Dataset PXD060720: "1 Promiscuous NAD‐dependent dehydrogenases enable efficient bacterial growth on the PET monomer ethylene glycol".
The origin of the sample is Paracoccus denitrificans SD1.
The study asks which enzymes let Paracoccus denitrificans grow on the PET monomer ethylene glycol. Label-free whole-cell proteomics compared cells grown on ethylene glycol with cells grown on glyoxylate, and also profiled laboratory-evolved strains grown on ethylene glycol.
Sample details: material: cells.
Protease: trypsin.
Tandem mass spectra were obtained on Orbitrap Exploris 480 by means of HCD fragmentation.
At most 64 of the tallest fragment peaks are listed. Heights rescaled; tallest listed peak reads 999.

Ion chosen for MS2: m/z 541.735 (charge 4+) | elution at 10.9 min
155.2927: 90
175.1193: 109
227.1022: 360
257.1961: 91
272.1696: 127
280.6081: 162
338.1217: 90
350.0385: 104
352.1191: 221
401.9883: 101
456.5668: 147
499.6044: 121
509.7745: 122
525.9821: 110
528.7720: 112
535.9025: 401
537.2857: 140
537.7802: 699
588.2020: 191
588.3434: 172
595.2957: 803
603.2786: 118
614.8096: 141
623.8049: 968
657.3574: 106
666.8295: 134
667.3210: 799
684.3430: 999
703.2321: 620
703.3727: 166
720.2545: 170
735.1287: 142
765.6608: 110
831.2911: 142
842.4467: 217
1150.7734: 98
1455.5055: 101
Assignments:
* 588.3434 = y5
* 703.3727 = y6 +D
* 537.7802 = y10(2+)
* 595.2957 = y11(2+) +D
* 623.8049 = y12(2+) +G
* 667.3210 = y13(2+) +S
* 588.2020 = b5
* 703.2321 = b6 +D
* 352.1191 = b6(2+)
* 831.2911 = b7 +Q
* 528.7720 = y10-H2O(2+)
Putative peptide: DDHGYDQSGDGGEKDGIN[+0.9840]RK
Probability correct: 0.80
Competing matches: none of these (prob. 0.20)
Observed mass: 2162.911 Da